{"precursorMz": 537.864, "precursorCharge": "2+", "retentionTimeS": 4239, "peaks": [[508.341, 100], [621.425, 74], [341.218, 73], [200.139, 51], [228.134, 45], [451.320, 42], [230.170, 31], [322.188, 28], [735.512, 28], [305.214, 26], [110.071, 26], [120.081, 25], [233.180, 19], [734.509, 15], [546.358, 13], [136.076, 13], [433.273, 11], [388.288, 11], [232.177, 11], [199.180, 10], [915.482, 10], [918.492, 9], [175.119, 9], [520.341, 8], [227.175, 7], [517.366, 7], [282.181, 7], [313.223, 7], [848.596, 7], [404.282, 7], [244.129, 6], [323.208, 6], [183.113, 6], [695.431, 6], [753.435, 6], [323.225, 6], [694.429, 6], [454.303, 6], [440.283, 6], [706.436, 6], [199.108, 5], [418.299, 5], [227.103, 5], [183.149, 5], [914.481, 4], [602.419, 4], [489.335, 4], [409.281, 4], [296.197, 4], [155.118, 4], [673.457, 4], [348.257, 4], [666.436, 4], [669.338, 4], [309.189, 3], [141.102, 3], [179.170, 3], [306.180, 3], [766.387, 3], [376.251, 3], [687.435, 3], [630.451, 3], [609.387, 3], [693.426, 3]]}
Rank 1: NLLLLGK[TMTpro], 85% / NLLILGK[TMTpro], 10%
The I/L forms fit the peaks equally well.
Mods: a TMTpro tag on K7
Monoisotopic mass: 1073.7133 Da
Explained intensity: 53%
Measured neutral mass: 1073.713 Da
Peak assignments under the best match: 199.18 int(LL-CO), 200.14 a2, 227.18 int(LL), 228.13 b2, 305.21 whole tag, 313.22 a3, 323.21 b3-H2O, 341.22 b3, 451.32 y1, 454.30 b4, 508.34 y2, 621.43 y3, 734.51 y4

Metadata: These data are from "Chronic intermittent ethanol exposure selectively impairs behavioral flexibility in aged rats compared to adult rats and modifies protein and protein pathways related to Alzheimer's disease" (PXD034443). Sampled organism(s): Rattus norvegicus. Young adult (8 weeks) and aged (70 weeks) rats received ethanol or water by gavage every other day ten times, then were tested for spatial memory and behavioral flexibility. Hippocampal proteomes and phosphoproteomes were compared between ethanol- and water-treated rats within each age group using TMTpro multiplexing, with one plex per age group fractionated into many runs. Conditions of this sample: material: hippocampus; time: aged (70 weeks old at start); tmt mix: ethanol gavage and water gavage rats; fraction: 14. Protease used: trypsin. The instrument used was Q Exactive HF.